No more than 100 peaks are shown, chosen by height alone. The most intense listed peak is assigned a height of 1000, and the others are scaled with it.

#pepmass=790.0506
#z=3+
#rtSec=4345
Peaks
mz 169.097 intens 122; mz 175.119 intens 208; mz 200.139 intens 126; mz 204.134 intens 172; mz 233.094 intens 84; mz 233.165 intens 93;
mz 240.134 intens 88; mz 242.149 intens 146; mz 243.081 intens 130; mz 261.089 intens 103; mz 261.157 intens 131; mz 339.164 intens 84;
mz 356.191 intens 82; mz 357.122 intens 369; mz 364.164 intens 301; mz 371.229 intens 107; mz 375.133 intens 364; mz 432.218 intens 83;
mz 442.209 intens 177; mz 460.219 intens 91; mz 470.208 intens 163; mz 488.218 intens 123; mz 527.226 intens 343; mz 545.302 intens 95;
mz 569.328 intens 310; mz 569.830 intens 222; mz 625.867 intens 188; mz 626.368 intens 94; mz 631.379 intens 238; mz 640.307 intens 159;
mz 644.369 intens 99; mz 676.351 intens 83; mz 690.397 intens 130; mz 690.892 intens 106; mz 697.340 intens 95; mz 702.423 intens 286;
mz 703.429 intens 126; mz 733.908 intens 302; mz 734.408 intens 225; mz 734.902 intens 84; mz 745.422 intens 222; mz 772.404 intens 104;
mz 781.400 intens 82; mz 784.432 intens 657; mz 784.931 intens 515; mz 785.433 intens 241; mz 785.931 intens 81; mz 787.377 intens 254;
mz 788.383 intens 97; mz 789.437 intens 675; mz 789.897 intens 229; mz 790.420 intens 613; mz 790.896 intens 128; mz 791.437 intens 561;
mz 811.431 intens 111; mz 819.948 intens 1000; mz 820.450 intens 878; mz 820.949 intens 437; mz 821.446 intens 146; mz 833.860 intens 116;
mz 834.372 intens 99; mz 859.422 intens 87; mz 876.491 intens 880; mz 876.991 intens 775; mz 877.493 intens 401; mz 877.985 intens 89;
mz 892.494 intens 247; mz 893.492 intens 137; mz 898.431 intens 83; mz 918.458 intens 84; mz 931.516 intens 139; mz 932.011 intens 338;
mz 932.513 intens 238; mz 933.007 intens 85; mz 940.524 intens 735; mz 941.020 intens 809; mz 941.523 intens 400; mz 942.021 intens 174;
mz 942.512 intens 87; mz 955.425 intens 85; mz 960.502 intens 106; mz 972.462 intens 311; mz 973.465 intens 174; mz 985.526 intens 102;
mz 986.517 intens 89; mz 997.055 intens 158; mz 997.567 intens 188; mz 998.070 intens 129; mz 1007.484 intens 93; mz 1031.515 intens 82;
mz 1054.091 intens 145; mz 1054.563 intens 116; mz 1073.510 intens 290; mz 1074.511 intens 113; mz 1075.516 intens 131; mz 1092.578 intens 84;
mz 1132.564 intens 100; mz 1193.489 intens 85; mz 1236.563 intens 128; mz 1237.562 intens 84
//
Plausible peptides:
* KELFIAPEGM[Oxidation]YTGQFLYC[Carbamidomethyl]GK: very strong
Modified residues: oxidation on M10 and carbamidomethylation on C18 | Chemical formula: C109H162N24O31S2 | Theoretical neutral mass: 2367.1279 Da | Error: +0.9 ppm | Share of listed intensity explained: 17% | Cleavages seen: 12 of 19 | Species: Nasonia vitripennis
What each peak is: {"204.134": "y2", "364.164": "y3", "527.226": "y4", "640.307": "y5", "787.377": "y6", "972.462": "y8", "1073.510": "y9", "1236.563": "y10", "833.860": "y14^2+", "371.229": "b3", "631.379": "b5", "702.423": "b6", "985.526": "b9", "1132.564": "b10", "898.431": "y7-17", "955.425": "y8-17", "240.134": "b2-18", "703.429": "b6 iso1", "788.383": "y6 iso1", "973.465": "y8 iso1", "1074.511": "y9 iso1", "1075.516": "y9 iso2", "1237.562": "y10 iso1"}

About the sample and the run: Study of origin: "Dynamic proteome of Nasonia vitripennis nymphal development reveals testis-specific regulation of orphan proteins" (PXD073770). The origin of the sample is Nasonia vitripennis. The proteins underwent trypsin digestion. Instrument = Q Exactive HF.